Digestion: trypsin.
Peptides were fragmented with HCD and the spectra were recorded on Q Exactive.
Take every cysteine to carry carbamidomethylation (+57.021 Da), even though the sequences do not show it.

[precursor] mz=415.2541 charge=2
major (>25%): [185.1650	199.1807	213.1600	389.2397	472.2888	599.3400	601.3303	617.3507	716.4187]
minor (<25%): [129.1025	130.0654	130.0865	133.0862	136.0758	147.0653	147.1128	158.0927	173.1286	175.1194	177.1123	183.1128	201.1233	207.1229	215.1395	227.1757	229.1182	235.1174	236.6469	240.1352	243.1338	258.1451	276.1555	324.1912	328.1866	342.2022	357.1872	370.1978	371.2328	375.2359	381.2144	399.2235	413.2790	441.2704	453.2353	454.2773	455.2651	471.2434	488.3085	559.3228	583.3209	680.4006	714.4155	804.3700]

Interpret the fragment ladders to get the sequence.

The neutral mass of the precursor (m/z 415.2541, 2+) is 828.494 Da.

Stepping through the y ions from the C-terminus, beginning from water plus a proton (19.018):
y1 147.1128: +128.0950 = K
y2 276.1555: +129.0427 = E
y3 389.2397: +113.0842 = L/I
y4 488.3085: +99.0688 = V
y5 617.3507: +129.0422 = E
y6 716.4187: +99.0680 = V
Gap between the last y ion and the whole peptide (MH+): 113.08 = L/I

b ions in order from the N-terminus, measured from a proton (1.007):
b2 213.1600: +212.1527 = a gap, perhaps L/I + V
b3 342.2022: +129.0422 = E
b4 441.2704: +99.0682 = V
Remainder from the last b ion to MH+ minus water: 370.22 = a gap, left open

Peptide: LVEVLEK | calculated mass: 828.496 Da. These steps cannot tell L from I.

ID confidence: secure, 99%
Assigned peaks: a2 = 185.1650 | y5 = 617.3507 | y6 = 716.4187 | y3 = 389.2397 | y5-H2O = 599.3400 | b2 = 213.1600 | y2 = 276.1555 | internal VE = 229.1182 | y4 = 488.3085 | y2-H2O = 258.1451 | y1 = 147.1128 | b3 = 342.2022 | internal LE = 243.1338 | internal VE-CO = 201.1233 | y1-H2O = 129.1025 | b3-H2O = 324.1912 | internal EVLE = 471.2434 | internal VEV = 328.1866 | y1-NH3 = 130.0865 | internal LE-CO = 215.1395 | b4 = 441.2704 | a4 = 413.2790 | y3-H2O = 371.2328